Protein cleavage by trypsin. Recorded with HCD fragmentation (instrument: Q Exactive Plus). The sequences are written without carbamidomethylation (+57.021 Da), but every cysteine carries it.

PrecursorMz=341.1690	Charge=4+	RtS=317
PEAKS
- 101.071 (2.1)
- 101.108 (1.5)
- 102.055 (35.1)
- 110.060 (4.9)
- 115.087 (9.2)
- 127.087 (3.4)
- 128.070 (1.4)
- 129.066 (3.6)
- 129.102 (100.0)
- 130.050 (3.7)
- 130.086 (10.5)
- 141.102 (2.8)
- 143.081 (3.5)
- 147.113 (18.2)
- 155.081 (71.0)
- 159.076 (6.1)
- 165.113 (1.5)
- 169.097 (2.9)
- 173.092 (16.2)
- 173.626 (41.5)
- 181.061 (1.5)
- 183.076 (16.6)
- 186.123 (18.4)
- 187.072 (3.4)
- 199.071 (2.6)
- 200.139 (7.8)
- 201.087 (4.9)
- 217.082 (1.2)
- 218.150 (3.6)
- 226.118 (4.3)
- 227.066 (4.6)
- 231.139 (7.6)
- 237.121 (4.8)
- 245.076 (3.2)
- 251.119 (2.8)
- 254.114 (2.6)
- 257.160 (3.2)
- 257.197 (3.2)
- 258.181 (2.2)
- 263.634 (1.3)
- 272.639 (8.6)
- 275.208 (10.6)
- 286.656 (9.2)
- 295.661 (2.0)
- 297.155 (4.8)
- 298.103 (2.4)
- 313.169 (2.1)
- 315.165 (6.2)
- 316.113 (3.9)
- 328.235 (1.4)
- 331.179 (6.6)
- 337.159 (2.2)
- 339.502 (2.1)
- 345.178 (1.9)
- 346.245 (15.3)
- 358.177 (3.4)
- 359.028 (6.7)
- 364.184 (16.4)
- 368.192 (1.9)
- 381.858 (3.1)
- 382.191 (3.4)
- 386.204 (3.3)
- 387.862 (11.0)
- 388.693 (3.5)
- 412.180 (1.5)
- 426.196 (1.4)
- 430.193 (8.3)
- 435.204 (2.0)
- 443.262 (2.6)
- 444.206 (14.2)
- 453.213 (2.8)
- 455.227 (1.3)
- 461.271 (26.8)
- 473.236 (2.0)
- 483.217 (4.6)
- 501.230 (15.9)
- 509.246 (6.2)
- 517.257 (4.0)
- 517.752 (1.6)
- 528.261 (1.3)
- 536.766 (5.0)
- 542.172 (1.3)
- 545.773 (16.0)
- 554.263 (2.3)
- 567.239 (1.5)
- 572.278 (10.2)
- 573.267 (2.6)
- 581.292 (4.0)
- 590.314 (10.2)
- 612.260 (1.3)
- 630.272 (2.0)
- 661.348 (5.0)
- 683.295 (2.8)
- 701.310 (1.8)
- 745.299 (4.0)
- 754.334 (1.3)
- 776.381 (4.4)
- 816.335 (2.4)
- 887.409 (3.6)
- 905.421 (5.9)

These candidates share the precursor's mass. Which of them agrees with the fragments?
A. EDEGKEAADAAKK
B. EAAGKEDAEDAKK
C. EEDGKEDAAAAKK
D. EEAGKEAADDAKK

EAAGKEDAEDAKK, listed as B.

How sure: very high
Annotated peaks:
| m/z | ion |
|---|---|
| 101.071 | int. AG-CO |
| 101.108 | K immonium |
| 102.055 | a1+ |
| 115.087 | int. AA-CO |
| 129.066 | int. AG |
| 129.102 | y1-H2O+ |
| 130.086 | y1-NH3+ |
| 143.081 | int. AA |
| 147.113 | y1+ |
| 159.076 | int. DA-CO |
| 165.113 | y3-NH3++ |
| 173.092 | a2+ |
| 173.626 | y3++ |
| 183.076 | b2-H2O+ |
| 186.123 | int. GK |
| 187.072 | int. DA |
| 200.139 | int. AK |
| 201.087 | b2+ |
| 217.082 | int. ED-CO |
| 227.066 | int. ED-H2O |
| 231.139 | y4++ |
| 245.076 | int. ED |
| 254.114 | b3-H2O+ |
| 257.160 | int. AGK |
| 257.197 | y2-H2O+ |
| 258.181 | y2-NH3+ |
| 275.208 | y2+ |
| 286.656 | y5-H2O++ |
| 295.661 | y5++ |
| 297.155 | int. GKE-H2O |
| 298.103 | int. EDA-H2O |
| 315.165 | int. GKE |
| 316.113 | int. EDA |
| 328.235 | y3-H2O+ |
| 331.179 | y6++ |
| 345.178 | y9+++ |
| 346.245 | y3+ |
| 364.184 | y10+++ |
| 386.204 | int. AGKE |
| 387.862 | y11+++ |
| 388.693 | y7++ |
| 430.193 | int. GKED |
| 443.262 | y4-H2O+ |
| 444.206 | y8-H2O++ |
| 453.213 | y8++ |
| 461.271 | y4+ |
| 517.257 | y9++ |
| 536.766 | y10-H2O++ |
| 545.773 | y10++ |
| 581.292 | y11++ |
| 590.314 | y5+ |
| 661.348 | y6+ |
| 683.295 | b7-H2O+ |
| 701.310 | b7+ |
| 754.334 | b8-H2O+ |
| 776.381 | y7+ |
| 887.409 | y8-H2O+ |
| 905.421 | y8+ |